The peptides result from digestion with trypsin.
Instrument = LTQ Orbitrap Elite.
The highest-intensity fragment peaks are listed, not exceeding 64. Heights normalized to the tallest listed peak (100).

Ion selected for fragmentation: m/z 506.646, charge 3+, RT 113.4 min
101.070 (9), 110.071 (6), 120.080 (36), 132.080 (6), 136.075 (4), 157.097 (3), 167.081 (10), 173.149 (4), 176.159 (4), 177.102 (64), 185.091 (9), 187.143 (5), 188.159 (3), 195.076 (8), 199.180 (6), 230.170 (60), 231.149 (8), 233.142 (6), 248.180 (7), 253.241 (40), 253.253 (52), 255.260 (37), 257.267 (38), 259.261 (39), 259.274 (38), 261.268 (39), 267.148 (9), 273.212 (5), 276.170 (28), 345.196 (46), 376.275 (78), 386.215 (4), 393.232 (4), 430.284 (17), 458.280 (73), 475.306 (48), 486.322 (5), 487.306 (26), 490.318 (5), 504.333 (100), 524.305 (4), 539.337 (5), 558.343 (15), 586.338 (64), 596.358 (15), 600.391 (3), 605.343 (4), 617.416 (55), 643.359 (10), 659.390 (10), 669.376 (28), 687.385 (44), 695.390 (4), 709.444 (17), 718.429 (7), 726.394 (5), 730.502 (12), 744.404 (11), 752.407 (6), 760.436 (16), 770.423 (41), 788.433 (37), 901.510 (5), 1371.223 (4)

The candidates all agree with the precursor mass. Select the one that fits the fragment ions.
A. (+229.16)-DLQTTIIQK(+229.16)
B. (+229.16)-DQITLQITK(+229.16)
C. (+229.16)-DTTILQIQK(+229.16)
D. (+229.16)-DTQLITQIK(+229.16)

Select A ((+229.16)-DLQTTIIQK(+229.16)).

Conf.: very high
Assigned peaks:
ion	m/z
Imm-Q	101.07
intact tag	230.17
b1	345.20
y1	376.28
a2	430.28
b2	458.28
y2-H2O	486.32
y2-NH3	487.31
y2	504.33
a3	558.34
b3	586.34
y3-NH3	600.39
y3	617.42
a4	659.39
b4-H2O	669.38
b4	687.39
y4	730.50
a5	760.44
b5-H2O	770.42
b5	788.43
b6	901.51